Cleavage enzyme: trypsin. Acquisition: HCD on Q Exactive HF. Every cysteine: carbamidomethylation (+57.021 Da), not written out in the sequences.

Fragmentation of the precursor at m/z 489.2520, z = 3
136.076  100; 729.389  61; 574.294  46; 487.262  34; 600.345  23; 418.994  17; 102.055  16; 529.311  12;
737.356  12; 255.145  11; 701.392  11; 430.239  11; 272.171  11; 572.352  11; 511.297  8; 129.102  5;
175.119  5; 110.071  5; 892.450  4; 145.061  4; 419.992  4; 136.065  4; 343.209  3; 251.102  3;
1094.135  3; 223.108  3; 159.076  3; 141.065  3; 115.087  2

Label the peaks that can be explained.
175.119: y1 | 272.171: y2 | 343.209: y3 | 430.239: y4 | 487.262: y5 | 574.294: y6 | 737.356: y7 | 529.311: b5 | 600.345: b6 | 729.389: b7 | 892.450: b8 | 255.145: y2-NH3 | 511.297: b5-H2O | 572.352: a6 | 701.392: a7 | 141.065: int(SA-H2O) | 145.061: int(SG) | 159.076: int(SA) | 223.108: int(YS-CO) | 251.102: int(YS) | 102.055: imm(E) | 136.076: imm(Y)

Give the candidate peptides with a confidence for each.
- RLATSAEYSGSAPR | 99%

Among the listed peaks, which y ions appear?
y1, y2, y3, y4, y5, y6 and y7.